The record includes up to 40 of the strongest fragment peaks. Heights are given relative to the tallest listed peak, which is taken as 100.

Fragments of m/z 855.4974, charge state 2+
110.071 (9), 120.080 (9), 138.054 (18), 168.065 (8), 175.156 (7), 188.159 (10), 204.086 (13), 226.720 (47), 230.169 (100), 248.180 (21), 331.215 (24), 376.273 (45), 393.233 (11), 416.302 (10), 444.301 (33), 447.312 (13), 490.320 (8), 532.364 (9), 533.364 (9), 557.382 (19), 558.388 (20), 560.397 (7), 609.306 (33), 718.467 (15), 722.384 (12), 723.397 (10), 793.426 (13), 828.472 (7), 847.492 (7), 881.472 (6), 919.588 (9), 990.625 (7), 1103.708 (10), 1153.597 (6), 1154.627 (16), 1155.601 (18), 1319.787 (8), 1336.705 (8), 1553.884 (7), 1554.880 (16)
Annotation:
230.169: intact tag
331.215: b1
376.273: y1
416.302: a2
444.301: b2
532.364: y3
557.382: b3
1153.597: y8
Proposed peptide: (+229.16)-TIIPTEYMGVK(+229.16) (0.99)
Modified residues: a TMT 6/10/11-plex tag on the N-terminus and a TMT 6/10/11-plex tag on K11
Chemical formula: C73[13C]8H134N14[15N]2O21S
Calculated mass: 1708.9839 Da
Share of listed intensity explained: 38%
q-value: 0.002
Neutral mass: 1708.980 Da

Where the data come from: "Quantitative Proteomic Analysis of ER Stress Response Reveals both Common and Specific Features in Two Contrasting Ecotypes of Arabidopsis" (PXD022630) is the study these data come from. Organism of origin: Arabidopsis thaliana. The sample: material: whole seedlings. Protease used: trypsin. Fragment spectra were generated by HCD and measured on Q Exactive.